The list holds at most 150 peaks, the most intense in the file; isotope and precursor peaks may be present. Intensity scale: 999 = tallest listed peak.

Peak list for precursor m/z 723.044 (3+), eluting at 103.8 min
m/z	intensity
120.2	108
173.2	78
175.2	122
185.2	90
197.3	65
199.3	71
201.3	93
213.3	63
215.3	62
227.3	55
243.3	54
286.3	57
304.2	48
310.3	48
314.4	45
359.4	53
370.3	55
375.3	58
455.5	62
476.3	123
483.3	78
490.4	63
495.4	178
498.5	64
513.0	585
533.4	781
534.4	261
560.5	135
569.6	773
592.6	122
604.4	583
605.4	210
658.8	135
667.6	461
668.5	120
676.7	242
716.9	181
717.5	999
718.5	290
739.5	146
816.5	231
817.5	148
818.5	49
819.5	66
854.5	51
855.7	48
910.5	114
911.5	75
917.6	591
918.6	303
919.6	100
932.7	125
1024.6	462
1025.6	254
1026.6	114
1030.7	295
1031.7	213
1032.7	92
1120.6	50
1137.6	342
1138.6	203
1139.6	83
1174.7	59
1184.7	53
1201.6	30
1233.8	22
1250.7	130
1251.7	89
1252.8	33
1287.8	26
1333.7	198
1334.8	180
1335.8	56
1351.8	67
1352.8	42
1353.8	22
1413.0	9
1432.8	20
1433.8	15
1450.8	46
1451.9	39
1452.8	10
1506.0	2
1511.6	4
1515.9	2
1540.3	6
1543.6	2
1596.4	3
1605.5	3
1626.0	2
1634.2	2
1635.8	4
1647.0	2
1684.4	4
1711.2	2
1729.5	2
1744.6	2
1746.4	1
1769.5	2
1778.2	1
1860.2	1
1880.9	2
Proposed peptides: not identified

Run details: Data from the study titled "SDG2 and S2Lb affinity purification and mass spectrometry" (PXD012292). The sample was prepared from Arabidopsis thaliana. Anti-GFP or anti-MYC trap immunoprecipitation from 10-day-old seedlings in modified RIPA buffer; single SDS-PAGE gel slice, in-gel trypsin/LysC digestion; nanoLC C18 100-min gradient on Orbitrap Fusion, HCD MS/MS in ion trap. Conditions of this sample: material: seedlings; time: 10 days old. Protease used: trypsin. These spectra were measured on Orbitrap Fusion. Fragment masses are of low resolution, good to about 0.5 m/z.